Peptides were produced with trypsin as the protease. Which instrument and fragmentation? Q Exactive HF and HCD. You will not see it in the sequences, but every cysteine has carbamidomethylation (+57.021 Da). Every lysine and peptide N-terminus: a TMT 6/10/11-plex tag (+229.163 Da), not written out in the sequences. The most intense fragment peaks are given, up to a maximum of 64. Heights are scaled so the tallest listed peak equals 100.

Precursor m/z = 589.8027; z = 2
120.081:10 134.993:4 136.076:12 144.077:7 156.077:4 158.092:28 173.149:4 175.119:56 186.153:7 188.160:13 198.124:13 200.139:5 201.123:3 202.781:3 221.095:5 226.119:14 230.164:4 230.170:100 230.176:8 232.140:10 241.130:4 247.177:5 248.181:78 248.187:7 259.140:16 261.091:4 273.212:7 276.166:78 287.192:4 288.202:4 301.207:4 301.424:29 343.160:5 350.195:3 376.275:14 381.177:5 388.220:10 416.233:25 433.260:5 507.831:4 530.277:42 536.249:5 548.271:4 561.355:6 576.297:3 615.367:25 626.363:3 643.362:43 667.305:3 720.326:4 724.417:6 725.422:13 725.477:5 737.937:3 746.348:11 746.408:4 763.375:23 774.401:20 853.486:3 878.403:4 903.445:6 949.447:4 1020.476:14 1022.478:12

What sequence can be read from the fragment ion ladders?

Precursor (2+) at m/z 589.8027: neutral mass 1177.591 Da.

y ions read from the C-terminal end; the starting point is water plus a proton (19.018):
y1 175.119: +156.101 = R
y2 276.166: +101.047 = T
y4 536.249: +260.083 = possibly E + M
y6 763.375: +227.126 = possibly A + R, or L/I + N, or Q + V
y7 878.403: +115.028 = D
Final y -> MH+: 300.20 = A with the terminal +229.16

In the b series, reading runs from the N-terminus and begins at a proton (1.007):
b1 301.207: +300.200 = A with the terminal +229.16
b2 416.233: +115.026 = D
b3 530.277: +114.044 = N
b4 643.362: +113.085 = L/I
b5 774.401: +131.039 = M
b6 903.445: +129.044 = E
From the final b ion to the full peptide (MH+, water subtracted): 257.14 = possibly R + T

Match = ADNLMETR, mass (calc.) = 1177.596 Da. The ladders do not distinguish L from I.

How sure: probable
Identified fragments:
ion	m/z
y1-NH3	158.092
y1	175.119
whole tag	230.170
y2-NH3	259.140
internal-ME	261.091
a1	273.212
y2	276.166
b1	301.207
internal-DNL	343.160
b2	416.233
b3	530.277
y4	536.249
a4	615.367
b4	643.362
y6-NH3	746.348
a5	746.408
y6	763.375
b5	774.401
y7	878.403
b6	903.445